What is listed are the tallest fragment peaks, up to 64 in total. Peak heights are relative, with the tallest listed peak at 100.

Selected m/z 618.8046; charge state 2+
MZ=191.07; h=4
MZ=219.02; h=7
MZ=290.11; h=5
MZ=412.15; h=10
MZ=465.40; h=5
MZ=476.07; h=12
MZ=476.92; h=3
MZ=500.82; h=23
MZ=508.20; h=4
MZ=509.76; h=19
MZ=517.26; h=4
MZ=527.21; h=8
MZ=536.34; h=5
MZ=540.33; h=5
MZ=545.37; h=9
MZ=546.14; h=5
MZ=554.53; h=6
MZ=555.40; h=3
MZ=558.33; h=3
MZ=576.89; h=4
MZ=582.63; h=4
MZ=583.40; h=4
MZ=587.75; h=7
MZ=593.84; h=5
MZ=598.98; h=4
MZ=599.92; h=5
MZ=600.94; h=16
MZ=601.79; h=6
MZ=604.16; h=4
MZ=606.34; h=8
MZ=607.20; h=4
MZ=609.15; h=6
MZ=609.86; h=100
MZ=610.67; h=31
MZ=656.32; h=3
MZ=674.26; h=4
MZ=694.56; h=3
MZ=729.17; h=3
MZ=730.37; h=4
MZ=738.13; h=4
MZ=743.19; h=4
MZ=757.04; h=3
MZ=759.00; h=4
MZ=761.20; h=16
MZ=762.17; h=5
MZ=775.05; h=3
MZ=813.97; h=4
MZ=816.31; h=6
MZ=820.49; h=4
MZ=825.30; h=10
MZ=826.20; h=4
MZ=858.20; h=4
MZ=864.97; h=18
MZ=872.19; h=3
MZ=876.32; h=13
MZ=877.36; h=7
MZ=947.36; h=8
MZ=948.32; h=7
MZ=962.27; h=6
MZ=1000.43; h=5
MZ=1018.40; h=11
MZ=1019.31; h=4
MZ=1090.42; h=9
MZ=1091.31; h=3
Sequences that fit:
- FAAADSFDHKK - very high
Modified residues: none
Elemental formula: C56H81N15O17
Theoretical neutral mass: 1235.5935 Da
Error: +0.9 ppm
Backbone bonds with an ion: 10 of 10
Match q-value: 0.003
Neutral mass: 1235.595 Da
Termini: one end was not made by the enzyme
Ions assigned: 609.86 [precursor-H2O++] | 500.82 [y9-H2O++] | 509.76 [y9++] | 761.20 [y6+] | 876.32 [y7+] | 476.07 [b5+] | 1018.40 [y9+] | 412.15 [y3+] | 825.30 [b8+] | 545.37 [y10++] | 1090.42 [b10+] | 527.21 [y4+] | 947.36 [y8+] | 219.02 [b2+] | 877.36 [y7+ isotope] | 962.27 [b9+] | 1000.43 [y9-H2O+] | 290.11 [b3+] | 762.17 [y6+ isotope] | 674.26 [y5+] | 826.20 [b8+ isotope] | 1019.31 [y9+ isotope] | 191.07 [a2+] | 656.32 [y5-H2O+] | 1091.31 [b10+ isotope] | 476.92 [b5+ isotope]

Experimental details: Protease used: trypsin. Dissociation method: CID. The fragment scans are low resolution (about ±0.5 m/z).